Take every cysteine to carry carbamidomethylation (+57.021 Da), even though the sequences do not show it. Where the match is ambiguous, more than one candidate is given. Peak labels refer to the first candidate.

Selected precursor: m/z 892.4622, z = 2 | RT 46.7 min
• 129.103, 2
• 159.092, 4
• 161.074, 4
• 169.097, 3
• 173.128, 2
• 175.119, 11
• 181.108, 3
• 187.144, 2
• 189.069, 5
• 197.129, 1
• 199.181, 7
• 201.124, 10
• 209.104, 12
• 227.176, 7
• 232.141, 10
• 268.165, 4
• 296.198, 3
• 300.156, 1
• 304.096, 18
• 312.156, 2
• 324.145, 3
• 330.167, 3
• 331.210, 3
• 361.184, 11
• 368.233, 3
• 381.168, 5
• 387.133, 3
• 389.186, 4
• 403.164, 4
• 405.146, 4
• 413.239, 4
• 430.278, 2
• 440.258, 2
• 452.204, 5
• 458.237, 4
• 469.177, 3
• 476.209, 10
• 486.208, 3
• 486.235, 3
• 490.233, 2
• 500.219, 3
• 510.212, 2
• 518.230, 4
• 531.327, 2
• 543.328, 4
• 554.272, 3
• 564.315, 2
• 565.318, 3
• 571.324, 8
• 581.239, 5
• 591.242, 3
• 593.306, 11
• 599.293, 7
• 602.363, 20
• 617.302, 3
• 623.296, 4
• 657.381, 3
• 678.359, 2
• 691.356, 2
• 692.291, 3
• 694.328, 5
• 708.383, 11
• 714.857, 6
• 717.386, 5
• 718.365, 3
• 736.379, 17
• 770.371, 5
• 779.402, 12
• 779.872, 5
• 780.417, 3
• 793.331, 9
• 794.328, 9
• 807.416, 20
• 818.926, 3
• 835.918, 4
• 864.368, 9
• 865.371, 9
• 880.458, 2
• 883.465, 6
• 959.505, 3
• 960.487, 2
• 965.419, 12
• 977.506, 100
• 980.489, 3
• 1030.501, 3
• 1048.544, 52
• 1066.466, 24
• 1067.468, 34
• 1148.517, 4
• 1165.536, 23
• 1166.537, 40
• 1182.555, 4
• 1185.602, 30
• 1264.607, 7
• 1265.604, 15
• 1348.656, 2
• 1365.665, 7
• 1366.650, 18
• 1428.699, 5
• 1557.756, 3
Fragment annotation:
175.119  y1 +R
232.141  y2 +G
331.210  y3 +V
430.278  y4 +V
531.327  y5 +T
602.363  y6 +A
717.386  y7 +D
880.458  y8 +Y
977.506  y9 +P
1048.544  y10 +A
1185.602  y11 +H
593.306  y11++
1428.699  y13 +GW
714.857  y13++
1557.756  y14 +E
835.918  y15++ +L
227.176  b2 +IL
413.239  b4 +EG
736.379  b6 +WH
807.416  b7 +A
1182.555  b10 +PYD
959.505  y9-H2O
960.487  y9-NH3
770.371  y14-H2O++
718.365  b6-H2O
199.181  a2
708.383  a6
883.465  prec-H2O++
169.097  AP internal
173.128  TV-CO internal
181.108  HA-CO internal
201.124  TV internal
209.104  HA internal
300.156  LEG internal
324.145  WH internal
381.168  GWH internal
452.204  GWHA internal
486.235  LEGW internal
510.212  EGWH internal
159.092  imm W
Peptide call: ILEGWHAPYDATVVGR
Estimated probability: 0.99
Competing matches: none close
Chemical formula: C82H122N22O23; Monoisotopic mass: 1782.9053 Da; Error: +2.5 ppm; Intensity explained: 50%; Backbone bonds with an ion: 15 of 15; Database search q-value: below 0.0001; Protein match: Glutamyl-tRNA(Gln) amidotransferase subunit A (gatA, Q0RDI2); Taxon: Frankia alni
Likely also present: GMDITVVTTATTDDEGR (2+), giving b2 189.069, b3 304.096, y3 361.184, y4 476.209, b5 518.230, y5 591.242, b6 617.302, y7 793.331, y8 864.368, y9 965.419, y10 1066.466, y11 1165.536, y12 1264.607

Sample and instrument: Sample from Frankia alni ACN14a. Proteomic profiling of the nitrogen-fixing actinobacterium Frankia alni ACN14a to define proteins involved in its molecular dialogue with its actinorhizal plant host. Experimental condition: strain: ACN14a. Digestion of the proteins employed trypsin. Source instrument: Q Exactive.